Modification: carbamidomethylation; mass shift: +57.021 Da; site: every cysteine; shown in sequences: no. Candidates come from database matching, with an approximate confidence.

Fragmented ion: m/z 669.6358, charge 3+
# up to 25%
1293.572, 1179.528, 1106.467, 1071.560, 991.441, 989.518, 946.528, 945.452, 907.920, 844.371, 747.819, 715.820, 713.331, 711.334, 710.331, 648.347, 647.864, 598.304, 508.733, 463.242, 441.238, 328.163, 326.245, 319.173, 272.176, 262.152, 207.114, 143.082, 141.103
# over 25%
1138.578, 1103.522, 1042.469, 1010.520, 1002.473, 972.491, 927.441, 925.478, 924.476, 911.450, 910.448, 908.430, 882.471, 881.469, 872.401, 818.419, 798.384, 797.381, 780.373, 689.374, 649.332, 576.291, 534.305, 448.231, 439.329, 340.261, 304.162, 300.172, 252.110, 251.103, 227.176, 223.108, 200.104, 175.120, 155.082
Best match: GAAAELHNHDFMDM(+15.99)IYR 90%
Modified residues: oxidation on M14 | Molecular formula: C86H127N25O27S2 | Share of listed intensity explained: 25% | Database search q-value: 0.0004 | Observed mass: 2005.886 Da | Order not fixed by the main ion series: G1-A3, A4-L6, H7-H9, M14-Y16
Annotated peaks: b3 (200.10), y1 (175.12), y4-CH4SO (534.31), y7-CH4SO (927.44), y5-CH4SO (649.33), y6-CH4SO (780.37), y8-CH4SO (1042.47), y5 (713.33), b10 2+ (508.73), y7 (991.44), y9-CH4SO (1179.53), y10-CH4SO (1293.57), y11-CH4SO 2+ (715.82), y6 (844.37), y11 2+ (747.82), y4 (598.30), y8 (1106.47)

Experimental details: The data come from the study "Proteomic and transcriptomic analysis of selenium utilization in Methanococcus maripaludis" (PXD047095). The sample analysed here came from Methanococcus maripaludis. Conditions of this sample: strain: JJ (DSM 2067); genome: CP026606; material: cells; medium: McSe medium. Digestion of the proteins employed trypsin. For these measurements the instrument was Q Exactive and fragmentation was done by HCD.